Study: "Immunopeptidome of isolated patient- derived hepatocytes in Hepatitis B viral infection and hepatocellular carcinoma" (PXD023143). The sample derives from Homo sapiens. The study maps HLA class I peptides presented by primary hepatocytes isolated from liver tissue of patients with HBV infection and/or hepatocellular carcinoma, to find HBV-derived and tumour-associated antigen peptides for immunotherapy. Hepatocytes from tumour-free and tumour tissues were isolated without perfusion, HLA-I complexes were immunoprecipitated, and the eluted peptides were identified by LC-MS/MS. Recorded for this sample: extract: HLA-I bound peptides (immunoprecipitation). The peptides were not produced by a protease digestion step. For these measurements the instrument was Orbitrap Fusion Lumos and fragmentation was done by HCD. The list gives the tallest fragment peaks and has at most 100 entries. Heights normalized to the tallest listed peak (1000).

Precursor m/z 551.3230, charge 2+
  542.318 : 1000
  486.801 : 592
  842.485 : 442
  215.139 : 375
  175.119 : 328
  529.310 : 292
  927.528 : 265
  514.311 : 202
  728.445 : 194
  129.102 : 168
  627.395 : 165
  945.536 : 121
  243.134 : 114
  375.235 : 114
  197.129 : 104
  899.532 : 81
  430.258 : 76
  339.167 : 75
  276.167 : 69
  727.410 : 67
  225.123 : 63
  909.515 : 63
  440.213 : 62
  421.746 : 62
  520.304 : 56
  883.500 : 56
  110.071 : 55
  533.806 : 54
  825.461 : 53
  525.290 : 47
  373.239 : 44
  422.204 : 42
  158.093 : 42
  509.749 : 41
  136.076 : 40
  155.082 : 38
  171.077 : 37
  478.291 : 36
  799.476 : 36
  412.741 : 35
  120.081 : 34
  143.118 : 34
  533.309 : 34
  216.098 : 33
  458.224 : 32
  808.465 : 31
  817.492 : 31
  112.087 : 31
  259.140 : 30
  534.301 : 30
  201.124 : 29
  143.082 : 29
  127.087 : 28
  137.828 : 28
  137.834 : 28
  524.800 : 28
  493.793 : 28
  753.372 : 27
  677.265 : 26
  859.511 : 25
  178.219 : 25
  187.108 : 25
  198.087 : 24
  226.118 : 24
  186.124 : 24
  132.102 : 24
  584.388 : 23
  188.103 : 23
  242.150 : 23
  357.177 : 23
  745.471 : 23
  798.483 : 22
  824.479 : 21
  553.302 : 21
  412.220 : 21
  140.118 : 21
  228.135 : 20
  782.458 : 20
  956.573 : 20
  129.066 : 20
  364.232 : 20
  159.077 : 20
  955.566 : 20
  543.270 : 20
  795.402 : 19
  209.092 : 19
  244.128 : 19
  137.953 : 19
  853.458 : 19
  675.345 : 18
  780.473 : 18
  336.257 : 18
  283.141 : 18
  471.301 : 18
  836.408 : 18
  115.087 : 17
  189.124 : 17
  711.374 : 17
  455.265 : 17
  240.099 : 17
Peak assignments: 112.087 imm(R-NH3); 158.093 y1-NH3; 175.119 y1; 188.103 int. NT-CO; 198.087 int. NT-H2O; 201.124 int. VT; 215.139 a2; 216.098 int. NT; 225.123 b2-H2O; 228.135 int. LN; 243.134 b2; 259.140 y2-NH3; 276.167 y2; 339.167 b3-H2O; 357.177 b3; 364.232 y6-H2O(2+); 373.239 y6(2+); 375.235 y3; 421.746 y7-NH3(2+); 430.258 y7(2+); 440.213 b4-H2O; 455.265 b8-H2O(2+); 458.224 b4; 478.291 y8-NH3(2+); 486.801 y8(2+); 514.311 y4-NH3; 542.318 precursor-H2O(2+); 553.302 b5-H2O; 627.395 y5-NH3; 727.410 b6; 728.445 y6-NH3; 745.471 y6; 808.465 b7-H2O; 842.485 y7-NH3; 859.511 y7; 899.532 a8; 909.515 b8-H2O; 927.528 b8; 955.566 y8-NH3; 956.573 y8-NH3 iso1
Ranking:
1) ELNTLRVTR, 99%
Matched intensity: 69%
Bonds covered: 7 of 8
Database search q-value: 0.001
From protein: Signal recognition particle receptor subunit beta (SRPRB, Q9Y5M8)
Species: Homo sapiens
Neutral mass: 1100.631 Da